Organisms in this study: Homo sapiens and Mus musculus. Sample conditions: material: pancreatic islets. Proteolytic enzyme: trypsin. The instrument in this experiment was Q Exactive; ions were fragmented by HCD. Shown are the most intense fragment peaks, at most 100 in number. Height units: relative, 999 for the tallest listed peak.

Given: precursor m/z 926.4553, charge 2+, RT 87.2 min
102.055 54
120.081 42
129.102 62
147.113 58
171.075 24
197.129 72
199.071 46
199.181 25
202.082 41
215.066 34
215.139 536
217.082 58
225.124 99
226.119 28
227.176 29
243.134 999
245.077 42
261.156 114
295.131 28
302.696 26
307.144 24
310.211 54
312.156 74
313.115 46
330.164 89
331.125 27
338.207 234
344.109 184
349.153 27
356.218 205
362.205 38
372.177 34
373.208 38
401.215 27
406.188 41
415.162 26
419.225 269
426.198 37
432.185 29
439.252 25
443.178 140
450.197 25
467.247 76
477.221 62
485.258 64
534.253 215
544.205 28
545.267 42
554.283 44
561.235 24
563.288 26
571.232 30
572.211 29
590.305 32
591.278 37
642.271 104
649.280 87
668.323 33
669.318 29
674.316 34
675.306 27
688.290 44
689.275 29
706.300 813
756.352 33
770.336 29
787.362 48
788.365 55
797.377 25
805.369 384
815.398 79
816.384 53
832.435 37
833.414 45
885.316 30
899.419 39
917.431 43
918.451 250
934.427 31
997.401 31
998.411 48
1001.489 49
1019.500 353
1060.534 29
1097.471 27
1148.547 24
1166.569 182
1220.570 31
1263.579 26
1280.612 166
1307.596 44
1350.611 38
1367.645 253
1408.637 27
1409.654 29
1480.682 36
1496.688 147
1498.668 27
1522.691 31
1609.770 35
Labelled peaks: 147.113 y1 +K, 261.156 y2 +N, 362.205 y3 +T, 419.225 y4 +G, 534.253 y5 +D, 649.280 y6 +D, 706.300 y7 +G, 805.369 y8 +V, 918.451 y9 +L, 1019.500 y10 +T, 1166.569 y11 +F, 1280.612 y12 +N, 1367.645 y13 +S, 1496.688 y14 +E, 1609.770 y15 +L, 243.134 b2 +EL, 356.218 b3 +L, 485.258 b4 +E, 129.102 y1-H2O, 401.215 y4-H2O, 688.290 y7-H2O, 689.275 y7-NH3, 787.362 y8-H2O, 1001.489 y10-H2O, 1263.579 y12-NH3, 1350.611 y13-NH3, 225.124 b2-H2O, 338.207 b3-H2O, 467.247 b4-H2O, 554.283 b5-H2O, 668.323 b6-H2O, 815.398 b7-H2O, 816.384 b7-NH3, 102.055 a1, 215.139 a2, 199.181 int. LL-CO, 202.082 int. SN, 227.176 int. LL, 313.115 int. ESN-H2O, 331.125 int. ESN, 349.153 int. SNF, 450.197 int. SNFT, 120.081 imm. F
Peptide candidates:
1. ELLESNFTLVGDDGTNK - 0.99
PTMs: none; Precursor error: +3.4 ppm; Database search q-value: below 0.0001; Observed mass: 1850.896 Da; Order not shown by the fragments: E1-L2
Likely also present: DTINTSC[+57.0215]DIELLAAC[+57.0215]R, 2+, precursor 926.43. Ions: 217.082 b2, 330.164 b3, 406.188 y3, 477.221 y4, 590.305 y5, 832.435 y7, 1220.570 y10, 1522.691 y13